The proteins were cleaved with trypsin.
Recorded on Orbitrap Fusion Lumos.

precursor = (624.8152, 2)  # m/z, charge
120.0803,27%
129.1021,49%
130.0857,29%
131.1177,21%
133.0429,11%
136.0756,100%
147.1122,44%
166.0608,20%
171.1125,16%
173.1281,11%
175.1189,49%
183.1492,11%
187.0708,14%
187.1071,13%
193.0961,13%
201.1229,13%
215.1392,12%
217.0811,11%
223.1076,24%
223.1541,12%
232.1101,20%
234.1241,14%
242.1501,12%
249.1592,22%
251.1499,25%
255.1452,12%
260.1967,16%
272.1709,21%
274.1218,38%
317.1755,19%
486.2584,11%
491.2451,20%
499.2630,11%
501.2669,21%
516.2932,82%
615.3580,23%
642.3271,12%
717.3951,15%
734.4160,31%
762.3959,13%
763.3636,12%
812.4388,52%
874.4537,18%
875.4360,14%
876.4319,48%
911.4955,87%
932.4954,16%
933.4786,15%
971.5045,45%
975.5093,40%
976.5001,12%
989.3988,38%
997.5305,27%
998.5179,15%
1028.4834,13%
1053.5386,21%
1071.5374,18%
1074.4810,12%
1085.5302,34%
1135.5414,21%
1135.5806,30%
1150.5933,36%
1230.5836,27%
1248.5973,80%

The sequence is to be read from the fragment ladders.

A precursor at m/z 624.8152 with charge 2+ means a neutral mass of 1247.616 Da.

y series, reading in from the C-terminus, initial value water plus a proton (19.018):
y1 175.1189: +156.1011 = R
y2 272.1709: +97.0520 = P
y4 516.2932: +244.1223 = possibly F + P, or L/I + M (order not shown)
y5 615.3580: +99.0648 = V
y6 762.3959: +147.0379 = M(+15.99)
y7 876.4319: +114.0360 = N
y8 975.5093: +99.0774 = V
y9 1135.5414: +160.0321 = C(+57.02)
From the last y ion to the whole peptide (MH+): 113.08 = L/I

Combined: LC(cam)VNM(ox)V[244.1223]PR. These steps give only the mass of each gap. Each L may be isoleucine.

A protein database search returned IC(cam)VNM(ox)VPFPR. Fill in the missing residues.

Gap 244.1223 -> PF (244.121)
The peptide's calculated mass is 1247.615 Da.

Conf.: firm
Annotated peaks: 175.1189 is y1 +R, 272.1709 is y2 +P, 516.2932 is y4 +PF, 615.3580 is y5 +V, 762.3959 is y6 +M(ox), 876.4319 is y7 +N, 975.5093 is y8 +V, 1135.5414 is y9 +C(cam), 274.1218 is b2 +IC(cam), 255.1452 is y2-NH3, 499.2630 is y4-NH3, 812.4388 is y7-CH4SO, 1071.5374 is y9-CH4SO, 120.0803 is imm(F), 133.0429 is imm(C(cam))